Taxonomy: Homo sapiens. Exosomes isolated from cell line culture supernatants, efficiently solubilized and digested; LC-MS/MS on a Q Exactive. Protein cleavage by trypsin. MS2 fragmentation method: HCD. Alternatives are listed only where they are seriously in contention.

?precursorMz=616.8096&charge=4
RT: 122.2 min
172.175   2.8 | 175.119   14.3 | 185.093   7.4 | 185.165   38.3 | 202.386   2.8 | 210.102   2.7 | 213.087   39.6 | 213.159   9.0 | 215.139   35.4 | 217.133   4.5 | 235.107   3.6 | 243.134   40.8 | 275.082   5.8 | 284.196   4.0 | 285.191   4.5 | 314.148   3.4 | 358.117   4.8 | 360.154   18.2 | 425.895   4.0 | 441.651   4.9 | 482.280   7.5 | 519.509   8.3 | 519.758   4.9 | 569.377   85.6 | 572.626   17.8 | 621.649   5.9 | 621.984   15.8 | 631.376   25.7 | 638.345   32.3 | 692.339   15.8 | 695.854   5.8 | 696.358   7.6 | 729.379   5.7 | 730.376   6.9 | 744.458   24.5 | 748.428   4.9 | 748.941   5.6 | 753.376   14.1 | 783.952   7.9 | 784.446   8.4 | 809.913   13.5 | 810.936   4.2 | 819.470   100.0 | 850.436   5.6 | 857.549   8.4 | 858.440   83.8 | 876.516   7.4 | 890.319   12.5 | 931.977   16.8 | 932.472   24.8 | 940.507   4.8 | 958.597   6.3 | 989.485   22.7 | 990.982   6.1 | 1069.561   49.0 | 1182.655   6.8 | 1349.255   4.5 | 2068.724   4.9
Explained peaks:
y1	175.119
y4	482.280
y7	819.470
y10 2+	638.345
y10 3+	425.895
y11 2+	695.854
y12 2+	753.376
y13 2+	809.913
y14 2+	858.440
y14 3+	572.626
y15 2+	931.977
y15 3+	621.649
y16 2+	989.485
y17 3+	692.339
y17 4+	519.509
b2	243.134
a2	215.139
int. PD-CO	185.093
int. PD	213.087
int. FPD	360.154
y17 4+ 13C	519.758
y11 2+ 13C	696.358
y15 2+ 13C	932.472
Sequence: LEFPDFPIDDNRWHSIHVAR, probability 99%
Formula: C113H162N32O31
Calculated monoisotopic mass: 2463.2084 Da
Precursor error: +0.4 ppm
Backbone bonds with an ion: 12 of 19
Protein: Laminin subunit alpha-1 (LAMA1, P25391)
Protein positions: 2189-2208
Taxon: Homo sapiens
Order not shown by the fragments: L1-E2, N11-W13, H14-I16, H17-A19